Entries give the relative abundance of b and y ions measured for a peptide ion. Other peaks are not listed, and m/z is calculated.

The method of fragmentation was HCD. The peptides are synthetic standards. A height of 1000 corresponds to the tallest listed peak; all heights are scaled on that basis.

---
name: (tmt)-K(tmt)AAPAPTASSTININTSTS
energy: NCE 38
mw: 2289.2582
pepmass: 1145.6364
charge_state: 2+
m_z: [207.098, 509.220, 587.428, 627.385, 658.465, 670.901, 721.424, 729.502, 777.966, 826.555, 834.988, 891.530, 897.592, 948.551, 1095.693, 1166.730, 1253.762, 1340.794, 1441.842, 1554.926, 1668.969]
rel: [61, 76, 561, 651, 591, 364, 530, 1000, 151, 76, 515, 76, 758, 15, 136, 151, 121, 61, 91, 30, 45]
ann: ["y2", "y5", "b1", "b9^2", "b2", "b10^2", "b11^2", "b3", "b12^2", "b4", "b13^2", "b14^2", "b5", "b15^2", "b7", "b8", "b9", "b10", "b11", "b12", "b13"]

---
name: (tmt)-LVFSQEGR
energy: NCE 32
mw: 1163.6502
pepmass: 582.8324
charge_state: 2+
m_z: [175.119, 232.140, 343.254, 361.183, 442.323, 489.242, 576.274, 589.391, 676.423, 723.342, 804.482, 822.410, 933.524, 990.546]
rel: [310, 1000, 650, 40, 520, 40, 150, 410, 250, 380, 270, 590, 480, 170]
ann: ["y1", "y2", "b1", "y3", "b2", "y4", "y5", "b3", "b4", "y6", "b5", "y7", "b6", "b7"]

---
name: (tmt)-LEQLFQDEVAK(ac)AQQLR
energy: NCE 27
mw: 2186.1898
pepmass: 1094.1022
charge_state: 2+
m_z: [175.119, 288.203, 343.254, 416.262, 472.297, 544.320, 600.355, 615.357, 713.440, 785.463, 856.500, 860.508, 955.568, 988.567, 1084.611, 1103.593, 1199.638, 1232.636, 1327.696, 1331.704, 1402.742, 1474.765, 1572.847, 1587.849]
rel: [500, 160, 690, 230, 1000, 320, 680, 590, 940, 320, 430, 570, 290, 320, 920, 890, 290, 180, 270, 230, 180, 270, 90, 110]
ann: ["y1", "y2", "b1", "y3", "b2", "y4", "b3", "y5", "b4", "y6", "y7", "b5", "y8", "b6", "y9", "b7", "y10", "b8", "y11", "b9", "b10", "y12", "b11", "y13"]

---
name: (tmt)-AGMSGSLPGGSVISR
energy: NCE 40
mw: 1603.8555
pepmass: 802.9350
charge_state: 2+
m_z: [175.119, 262.151, 301.207, 358.229, 375.235, 474.303, 489.269, 561.336, 576.301, 618.357, 633.323, 675.378, 720.355, 772.431, 833.439, 885.515, 930.492, 972.547, 987.513, 1029.569, 1044.535, 1116.601, 1131.567, 1230.635, 1247.641, 1304.663]
rel: [670, 180, 440, 520, 110, 70, 320, 40, 200, 60, 300, 60, 1000, 550, 700, 90, 20, 60, 40, 120, 60, 150, 140, 40, 50, 160]
ann: ["y1", "y2", "b1", "b2", "y3", "y4", "b3", "y5", "b4", "y6", "b5", "y7", "b6", "y8", "b7", "y9", "b8", "y10", "b9", "y11", "b10", "y12", "b11", "b12", "y13", "y14"]

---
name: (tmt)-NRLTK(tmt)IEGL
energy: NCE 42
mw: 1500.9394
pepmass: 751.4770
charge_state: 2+
m_z: [132.102, 189.123, 344.213, 500.314, 536.356, 592.898, 613.398, 657.419, 685.930, 714.446, 788.508, 889.556, 1002.640, 1158.741]
rel: [131, 98, 771, 1000, 1000, 426, 148, 820, 262, 705, 246, 443, 443, 213]
ann: ["y1", "y2", "b1", "b2", "b5^2", "b6^2", "b3", "b7^2", "b8^2", "b4", "y5", "y6", "y7", "y8"]

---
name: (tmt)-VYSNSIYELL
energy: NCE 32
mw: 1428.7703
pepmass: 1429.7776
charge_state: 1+
m_z: [329.239, 492.302, 579.334, 693.377, 780.409, 893.493, 1056.556, 1185.599]
rel: [770, 510, 290, 430, 1000, 590, 280, 260]
ann: ["b1", "b2", "b3", "b4", "b5", "b6", "b7", "b8"]

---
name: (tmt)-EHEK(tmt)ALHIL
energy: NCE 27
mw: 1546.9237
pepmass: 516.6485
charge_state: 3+
m_z: [245.186, 382.245, 491.790, 495.329, 527.308, 583.850, 595.366, 652.380]
rel: [209, 163, 70, 47, 233, 930, 23, 1000]
ann: ["y2", "y3", "b4^2", "y4", "b5^2", "b6^2", "y8^2", "b7^2"]

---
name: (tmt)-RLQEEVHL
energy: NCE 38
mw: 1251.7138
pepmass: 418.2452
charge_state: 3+
m_z: [132.102, 193.639, 269.161, 314.211, 368.229, 378.732, 386.271, 443.253, 492.787, 499.355, 756.457, 885.499, 984.568]
rel: [50, 20, 80, 30, 40, 170, 10, 1000, 120, 30, 20, 120, 20]
ann: ["y1", "b1^2", "y2", "b3^2", "y3", "b4^2", "b1", "b5^2", "b6^2", "b2", "b4", "b5", "b6"]

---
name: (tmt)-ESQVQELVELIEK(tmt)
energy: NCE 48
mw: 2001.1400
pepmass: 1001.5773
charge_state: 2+
m_z: [359.213, 376.276, 446.245, 505.318, 574.303, 618.402, 673.372, 731.486, 801.430, 860.529, 930.473, 959.597, 1043.557, 1142.625, 1271.668]
rel: [880, 480, 680, 250, 1000, 80, 370, 60, 300, 30, 330, 20, 100, 30, 20]
ann: ["b1", "y1", "b2", "y2", "b3", "y3", "b4", "y4", "b5", "y5", "b6", "y6", "b7", "b8", "b9"]

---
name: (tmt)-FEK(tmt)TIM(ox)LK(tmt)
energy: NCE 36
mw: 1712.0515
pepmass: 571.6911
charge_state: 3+
m_z: [376.276, 377.239, 432.273, 482.797, 489.360, 506.281, 539.339, 604.396, 612.857, 636.395, 668.917, 669.399, 749.479, 850.527, 863.539, 964.587, 1077.671, 1336.827]
rel: [413, 196, 239, 641, 304, 304, 1000, 120, 174, 196, 141, 152, 43, 54, 33, 65, 76, 250]
ann: ["y1", "b1", "b3^2", "b4^2", "y2", "b2", "b5^2", "y6^2", "b6^2", "y3", "y7^2", "b7^2", "y4", "y5", "b3", "b4", "b5", "y7"]

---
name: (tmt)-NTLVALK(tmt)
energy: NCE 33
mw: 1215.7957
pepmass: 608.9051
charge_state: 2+
m_z: [344.213, 376.276, 445.261, 489.360, 558.345, 560.397, 657.413, 659.465, 728.450, 772.549, 841.534, 873.597]
rel: [790, 970, 590, 500, 800, 1000, 650, 600, 390, 230, 200, 190]
ann: ["b1", "y1", "b2", "y2", "b3", "y3", "b4", "y4", "b5", "y5", "b6", "y6"]